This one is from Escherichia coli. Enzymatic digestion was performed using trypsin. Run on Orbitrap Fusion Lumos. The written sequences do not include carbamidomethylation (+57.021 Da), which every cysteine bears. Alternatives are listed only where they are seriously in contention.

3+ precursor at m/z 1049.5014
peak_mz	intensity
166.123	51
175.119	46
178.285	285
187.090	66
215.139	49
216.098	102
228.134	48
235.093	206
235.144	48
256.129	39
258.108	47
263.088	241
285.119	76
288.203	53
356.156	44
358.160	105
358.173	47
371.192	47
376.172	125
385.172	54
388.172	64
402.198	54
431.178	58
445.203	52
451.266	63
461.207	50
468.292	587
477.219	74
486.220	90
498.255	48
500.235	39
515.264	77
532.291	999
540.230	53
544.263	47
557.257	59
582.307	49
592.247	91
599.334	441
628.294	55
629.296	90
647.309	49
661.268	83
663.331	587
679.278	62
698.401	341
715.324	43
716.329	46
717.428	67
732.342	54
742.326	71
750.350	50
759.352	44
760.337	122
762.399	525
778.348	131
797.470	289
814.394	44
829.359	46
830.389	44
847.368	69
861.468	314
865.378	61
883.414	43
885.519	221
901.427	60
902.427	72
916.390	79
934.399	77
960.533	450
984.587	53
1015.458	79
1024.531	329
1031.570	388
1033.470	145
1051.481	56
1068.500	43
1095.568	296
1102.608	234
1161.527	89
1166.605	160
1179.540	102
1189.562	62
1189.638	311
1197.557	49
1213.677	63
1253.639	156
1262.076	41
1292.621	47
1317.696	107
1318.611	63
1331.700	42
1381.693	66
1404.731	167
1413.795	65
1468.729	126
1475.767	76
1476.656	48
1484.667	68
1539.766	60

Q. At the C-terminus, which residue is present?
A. Leucine or isoleucine [L/I].

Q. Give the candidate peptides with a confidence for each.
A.
#1 MMLTDSVSSVQIEDAASQSAAYVVMPM[Oxidation]RL, 99%

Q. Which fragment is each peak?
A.
532.291,y4
468.292,y4-CH4SO
663.331,y5
762.399,y6
960.533,y8-CH4SO
599.334,y5-CH4SO
1031.570,y9-CH4SO
698.401,y6-CH4SO
1024.531,y8
861.468,y7
1189.638,y11-CH4SO
1095.568,y9
797.470,y7-CH4SO
263.088,b2
1102.608,y10-CH4SO
235.093,a2
1404.731,y13-CH4SO
1166.605,y10
1253.639,y11
1033.470,b10-H2O
778.348,b7
1468.729,y13
376.172,b3
760.337,b7-H2O
1317.696,y12-CH4SO
358.160,b3-H2O
216.098,SQ internal
1179.540,b11
592.247,b5
486.220,QIED internal
1161.527,b11-H2O
661.268,b6-H2O
934.399,b9-H2O
515.264,y4-NH3
1475.767,y14-CH4SO
477.219,b4
847.368,b8-H2O
1381.693,y12
679.278,b6
865.378,b8
1539.766,y14
1051.481,b10
402.198,SSVQ internal
288.203,y2
461.207,MLTD internal
750.350,a7
215.139,LT internal
228.134,VQ internal
258.108,DAA internal
358.173,AASQ internal
1292.621,b12
371.192,QIE internal

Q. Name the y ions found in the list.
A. y2, y4, y5, y6, y7, y8, y9, y10, y11, y12, y13 and y14.